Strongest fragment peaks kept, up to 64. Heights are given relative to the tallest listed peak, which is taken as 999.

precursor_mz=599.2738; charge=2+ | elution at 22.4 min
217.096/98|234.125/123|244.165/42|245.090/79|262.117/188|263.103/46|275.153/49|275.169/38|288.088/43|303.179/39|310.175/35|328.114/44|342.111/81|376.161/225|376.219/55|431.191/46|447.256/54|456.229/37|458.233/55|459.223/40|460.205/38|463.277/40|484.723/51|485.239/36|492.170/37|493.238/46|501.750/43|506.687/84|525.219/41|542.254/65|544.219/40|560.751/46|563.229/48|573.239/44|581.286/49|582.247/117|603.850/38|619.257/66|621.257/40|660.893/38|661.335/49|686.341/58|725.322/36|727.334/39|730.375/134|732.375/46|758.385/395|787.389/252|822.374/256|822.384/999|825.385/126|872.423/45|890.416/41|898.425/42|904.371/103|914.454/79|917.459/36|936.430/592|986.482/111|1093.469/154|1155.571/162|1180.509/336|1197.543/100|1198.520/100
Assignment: NFNPMM[+15.9949]ATAGK - 0.50; alternatively NFNPM[+15.9949]MATAGK - 0.45
Protein match: Succinyl-CoA:3-ketoacid-coenzyme A transferase subunit A (CCNA_00206, A0A0H3C5D7) | Position in protein: 175-185 | Organism: Caulobacter vibrioides
Fragment matches for the leading candidate: 822.384 = y8, 936.430 = y9, 758.385 = y8-CH4SO, 376.161 = b3, 262.117 = b2, 234.125 = a2, 1197.543 = parent, 245.090 = b2-NH3, 619.257 = internal PMM[+15.9949]ATA, 542.254 = y10 2+, 376.219 = y4, 447.256 = y5, 661.335 = y7-CH4SO, 872.423 = y9-CH4SO, 275.169 = y3, 460.205 = y9-NH3 2+, 725.322 = y7

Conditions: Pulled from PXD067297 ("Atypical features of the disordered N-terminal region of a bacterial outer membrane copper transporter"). Species of origin: Caulobacter vibrioides NA1000. The proteins had been digested by trypsin. The instrument in this experiment was timsTOF Pro.